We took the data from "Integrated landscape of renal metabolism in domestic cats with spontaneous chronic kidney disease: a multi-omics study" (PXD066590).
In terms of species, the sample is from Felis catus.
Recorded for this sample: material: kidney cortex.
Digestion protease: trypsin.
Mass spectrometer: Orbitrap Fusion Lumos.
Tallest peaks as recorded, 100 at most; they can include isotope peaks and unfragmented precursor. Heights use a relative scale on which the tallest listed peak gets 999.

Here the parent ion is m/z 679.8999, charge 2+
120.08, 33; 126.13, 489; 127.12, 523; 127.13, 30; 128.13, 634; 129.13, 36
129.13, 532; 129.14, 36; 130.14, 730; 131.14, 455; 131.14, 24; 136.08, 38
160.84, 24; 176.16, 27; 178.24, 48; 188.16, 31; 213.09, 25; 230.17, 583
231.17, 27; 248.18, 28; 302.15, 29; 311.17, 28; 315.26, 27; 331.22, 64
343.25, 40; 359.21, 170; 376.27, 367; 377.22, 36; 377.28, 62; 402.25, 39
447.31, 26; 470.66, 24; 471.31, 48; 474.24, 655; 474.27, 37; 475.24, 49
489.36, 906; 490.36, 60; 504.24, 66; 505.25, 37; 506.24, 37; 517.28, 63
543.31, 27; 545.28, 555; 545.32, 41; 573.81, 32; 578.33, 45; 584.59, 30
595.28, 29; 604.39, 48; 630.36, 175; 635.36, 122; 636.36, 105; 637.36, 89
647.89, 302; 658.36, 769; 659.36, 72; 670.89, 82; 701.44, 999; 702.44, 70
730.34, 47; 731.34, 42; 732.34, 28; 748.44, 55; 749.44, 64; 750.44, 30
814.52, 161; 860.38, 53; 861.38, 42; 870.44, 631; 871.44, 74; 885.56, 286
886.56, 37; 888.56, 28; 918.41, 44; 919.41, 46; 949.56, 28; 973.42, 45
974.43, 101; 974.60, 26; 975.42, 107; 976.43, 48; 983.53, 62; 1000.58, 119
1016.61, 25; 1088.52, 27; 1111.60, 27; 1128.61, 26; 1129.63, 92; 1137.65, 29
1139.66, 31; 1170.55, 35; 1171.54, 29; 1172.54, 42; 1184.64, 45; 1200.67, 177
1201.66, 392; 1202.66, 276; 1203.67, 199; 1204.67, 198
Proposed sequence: (+229.16)-EDALPDLK(+229.16)
Posterior probability: 99%
Modified residues: a TMT 6/10/11-plex tag on the N-terminus and a TMT 6/10/11-plex tag on K8
Calculated mass: 1357.7859 Da
Mass error: -0.5 ppm
Intensity explained: 73%
Cleavages seen: 7 of 7
Precursor neutral mass: 1357.785 Da
Order not shown by the fragments: none
What each peak is: 701.44 y4; 489.36 y2; 658.36 b4; 130.14 reporter ion; 474.24 b2; 128.13 reporter ion; 870.44 b6; 230.17 intact tag; 545.28 b3; 129.13 reporter ion; 127.12 reporter ion; 126.13 reporter ion; 131.14 reporter ion; 376.27 y1; 885.56 y6; 630.36 a4; 359.21 b1; 814.52 y5; 1000.58 y7; 670.89 precursor-H2O(2+); 871.44 b6 M+1; 659.36 b4 M+1; 702.44 y4 M+1; 331.22 a1; 517.28 a3; 377.28 y1 M+1; 983.53 b7; 490.36 y2 M+1; 475.24 b2 M+1; 604.39 y3; 886.56 y6 M+1; 129.13 reporter ion; 129.14 reporter ion; 127.13 reporter ion; 231.17 intact tag M+1; 213.09 internal-PD; 131.14 reporter ion